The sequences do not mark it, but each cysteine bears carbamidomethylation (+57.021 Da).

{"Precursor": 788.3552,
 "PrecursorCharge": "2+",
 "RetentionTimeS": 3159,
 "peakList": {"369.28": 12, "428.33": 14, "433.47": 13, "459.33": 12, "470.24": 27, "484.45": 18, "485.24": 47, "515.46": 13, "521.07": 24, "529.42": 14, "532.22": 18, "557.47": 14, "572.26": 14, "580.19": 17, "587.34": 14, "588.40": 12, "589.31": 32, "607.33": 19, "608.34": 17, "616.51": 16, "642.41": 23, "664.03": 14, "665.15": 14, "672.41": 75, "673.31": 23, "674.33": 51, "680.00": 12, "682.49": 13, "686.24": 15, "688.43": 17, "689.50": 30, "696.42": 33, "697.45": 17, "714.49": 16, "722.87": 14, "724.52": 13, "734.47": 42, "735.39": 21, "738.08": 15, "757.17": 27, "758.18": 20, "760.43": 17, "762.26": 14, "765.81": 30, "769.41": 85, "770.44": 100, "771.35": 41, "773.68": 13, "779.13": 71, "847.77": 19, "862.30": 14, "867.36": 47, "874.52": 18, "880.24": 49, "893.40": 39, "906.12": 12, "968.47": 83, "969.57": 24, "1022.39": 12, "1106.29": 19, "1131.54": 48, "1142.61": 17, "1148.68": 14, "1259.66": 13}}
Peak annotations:
m/z 369.28: y3
m/z 470.24: y4
m/z 580.19: a5
m/z 589.31: y5-H2O
m/z 607.33: y5
m/z 674.33: y11^2+
m/z 770.44: y6
m/z 771.35: y6 M+1
m/z 779.13: prec-H2O^2+
m/z 968.47: y8
m/z 969.57: y8 M+1
m/z 1131.54: y9
Candidates:
1. PMSEYPTYHTHGR | 99%
Theoretical neutral mass: 1574.6936 Da
Precursor error: +1.4 ppm
Explained intensity: 31%
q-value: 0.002
Measured neutral mass: 1574.696 Da

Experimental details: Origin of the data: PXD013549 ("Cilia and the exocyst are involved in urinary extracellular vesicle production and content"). The origin of the sample is Canis lupus familiaris. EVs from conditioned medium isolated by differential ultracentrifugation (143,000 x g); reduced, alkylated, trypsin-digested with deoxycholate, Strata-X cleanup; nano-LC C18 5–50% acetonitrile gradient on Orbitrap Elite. Experimental condition: strain: MDCK; material: extracellular vesicles from conditioned medium; medium: MEM with 5% exosome-depleted FBS; extract: ultracentrifugation pellet, tryptic digest. Digestion protease: trypsin. The experiment used LTQ Orbitrap Elite as its mass spectrometer. MS2 resolution: low (0.5 m/z tolerance).